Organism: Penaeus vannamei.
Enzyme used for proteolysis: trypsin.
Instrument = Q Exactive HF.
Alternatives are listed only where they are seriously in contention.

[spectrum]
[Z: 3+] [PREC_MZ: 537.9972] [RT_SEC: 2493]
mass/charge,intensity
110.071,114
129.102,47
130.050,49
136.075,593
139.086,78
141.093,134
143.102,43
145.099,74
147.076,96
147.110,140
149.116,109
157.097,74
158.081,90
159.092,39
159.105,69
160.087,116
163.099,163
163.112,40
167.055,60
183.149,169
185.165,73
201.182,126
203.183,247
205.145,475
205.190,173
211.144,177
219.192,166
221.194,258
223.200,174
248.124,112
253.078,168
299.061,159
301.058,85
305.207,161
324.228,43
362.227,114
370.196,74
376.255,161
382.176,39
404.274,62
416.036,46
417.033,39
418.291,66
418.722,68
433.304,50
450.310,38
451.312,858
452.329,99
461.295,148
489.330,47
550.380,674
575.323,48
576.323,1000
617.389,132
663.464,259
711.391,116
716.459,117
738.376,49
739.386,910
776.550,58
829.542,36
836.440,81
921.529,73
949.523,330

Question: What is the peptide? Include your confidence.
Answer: [+304.2054]-GVDYPLIVK[+304.2054] (fairly high, 90%)

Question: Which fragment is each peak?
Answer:
| m/z | ion |
|---|---|
| 136.075 | imm(Y) |
| 183.149 | internal-PL-CO |
| 211.144 | internal-PL |
| 305.207 | intact tag |
| 362.227 | b1 |
| 433.304 | a2 |
| 451.312 | y1 |
| 461.295 | b2 |
| 550.380 | y2 |
| 576.323 | b3 |
| 663.464 | y3 |
| 711.391 | a4 |
| 739.386 | b4 |
| 776.550 | y4 |
| 836.440 | b5 |
| 921.529 | a6 |
| 949.523 | b6 |